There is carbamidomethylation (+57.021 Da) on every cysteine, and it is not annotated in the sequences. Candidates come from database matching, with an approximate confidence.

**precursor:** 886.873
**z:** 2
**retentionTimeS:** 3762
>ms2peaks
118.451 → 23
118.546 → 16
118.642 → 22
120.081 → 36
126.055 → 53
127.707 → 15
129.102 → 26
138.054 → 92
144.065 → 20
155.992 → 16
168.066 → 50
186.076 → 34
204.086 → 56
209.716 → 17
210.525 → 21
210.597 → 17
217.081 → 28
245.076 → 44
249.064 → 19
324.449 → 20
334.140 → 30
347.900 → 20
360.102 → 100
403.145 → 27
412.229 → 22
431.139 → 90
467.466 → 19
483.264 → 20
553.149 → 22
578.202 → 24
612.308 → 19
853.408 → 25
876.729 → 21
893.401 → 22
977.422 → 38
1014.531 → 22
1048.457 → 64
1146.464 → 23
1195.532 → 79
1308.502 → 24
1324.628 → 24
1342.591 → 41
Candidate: none found

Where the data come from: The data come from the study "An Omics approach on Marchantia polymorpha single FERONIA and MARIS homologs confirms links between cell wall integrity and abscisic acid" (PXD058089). The specimen is from Marchantia polymorpha. Sample conditions: run type: fraction series; material: thallus with rhizoids; pooled conditions: Tak-1, Tak-2, Mpfer-1, Mpmri-1; extract: strong cation exchange fractionation; fraction: SCX fraction 6. The protease here was trypsin. Tandem mass spectra were obtained on Q Exactive Plus by means of HCD fragmentation.